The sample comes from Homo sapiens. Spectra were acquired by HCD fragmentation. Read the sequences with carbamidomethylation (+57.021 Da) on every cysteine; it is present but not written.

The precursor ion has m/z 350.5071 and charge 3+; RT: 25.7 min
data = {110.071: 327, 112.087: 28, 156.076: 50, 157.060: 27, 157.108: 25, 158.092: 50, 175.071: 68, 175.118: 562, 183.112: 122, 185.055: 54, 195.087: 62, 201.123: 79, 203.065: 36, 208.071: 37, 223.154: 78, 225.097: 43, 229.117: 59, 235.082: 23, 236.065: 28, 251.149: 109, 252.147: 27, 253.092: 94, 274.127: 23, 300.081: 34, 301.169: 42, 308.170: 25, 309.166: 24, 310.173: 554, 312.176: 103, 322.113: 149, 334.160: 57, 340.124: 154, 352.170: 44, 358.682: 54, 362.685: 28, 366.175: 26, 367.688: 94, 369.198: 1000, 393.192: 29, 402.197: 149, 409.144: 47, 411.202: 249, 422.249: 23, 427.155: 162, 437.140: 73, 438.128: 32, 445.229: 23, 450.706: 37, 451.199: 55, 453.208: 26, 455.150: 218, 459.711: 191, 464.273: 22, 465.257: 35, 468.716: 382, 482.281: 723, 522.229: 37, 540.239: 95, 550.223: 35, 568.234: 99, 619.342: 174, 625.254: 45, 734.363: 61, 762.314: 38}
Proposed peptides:
* IDSDHLGHR (confidence 0.99)
Modified residues: none
Chemical formula: C43H68N16O15
Calculated mass: 1048.5050 Da
Error: -5.3 ppm
Cleavages seen: 8 of 8
Peak identities: 175.118 (y1), 312.176 (y2), 369.198 (y3), 482.281 (y4), 619.342 (y5), 310.173 (y5²⁺), 734.363 (y6), 367.688 (y6²⁺), 411.202 (y7²⁺), 468.716 (y8²⁺), 229.117 (b2), 568.234 (b5), 157.108 (y1-H2O), 158.092 (y1-NH3), 352.170 (y3-NH3), 464.273 (y4-H2O), 465.257 (y4-NH3), 358.682 (y6-H2O²⁺), 402.197 (y7-H2O²⁺), 459.711 (y8-H2O²⁺), 550.223 (b5-H2O), 201.123 (a2), 540.239 (a5), 175.071 (internal DS-CO), 185.055 (internal DS-H2O), 195.087 (internal GH), 203.065 (internal DS), 223.154 (internal HL-CO), 225.097 (internal DH-CO), 251.149 (internal HL), 253.092 (internal DH), 308.170 (internal HLG), 322.113 (internal SDH-H2O), 340.124 (internal SDH), 366.175 (internal DHL), 445.229 (internal HLGH), 453.208 (internal SDHL), 455.150 (internal DSDH), 110.071 (H immonium), 112.087 (R-NH3 immonium)